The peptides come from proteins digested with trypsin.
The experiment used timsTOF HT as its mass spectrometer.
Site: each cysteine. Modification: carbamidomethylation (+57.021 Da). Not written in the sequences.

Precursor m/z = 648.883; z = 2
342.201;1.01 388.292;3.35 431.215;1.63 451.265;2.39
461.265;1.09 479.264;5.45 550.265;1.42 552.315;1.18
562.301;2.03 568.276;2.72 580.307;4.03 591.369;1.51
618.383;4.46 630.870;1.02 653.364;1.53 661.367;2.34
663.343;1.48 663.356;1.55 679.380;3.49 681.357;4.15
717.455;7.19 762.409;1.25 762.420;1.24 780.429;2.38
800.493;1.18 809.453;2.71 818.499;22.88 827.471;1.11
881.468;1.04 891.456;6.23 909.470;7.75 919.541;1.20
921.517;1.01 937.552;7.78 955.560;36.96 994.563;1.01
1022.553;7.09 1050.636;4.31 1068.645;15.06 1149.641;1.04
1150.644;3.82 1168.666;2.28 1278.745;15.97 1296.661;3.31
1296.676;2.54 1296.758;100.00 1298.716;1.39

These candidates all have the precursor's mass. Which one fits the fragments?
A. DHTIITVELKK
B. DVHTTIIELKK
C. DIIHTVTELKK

C
Counting the matched b and y ions gives 9 for A, 6 for B and 15 for C.

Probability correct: 0.99
Interpreted peaks:
y3 388.292
y5 618.383
y6 717.455
y7 818.499
y8 955.560
y9 1068.645
y10++ 591.369
b3 342.201
b4 479.264
b5 580.307
b6 679.380
b7 780.429
b8 909.470
b9 1022.553
b10 1150.644
y7-H2O 800.493
y8-H2O 937.552
y9-H2O 1050.636
b5-H2O 562.301
b6-H2O 661.367
b7-H2O 762.409
b8-H2O 891.456
a4 451.265
a5 552.315
a9 994.563
p 1296.758
internal TVTE 431.215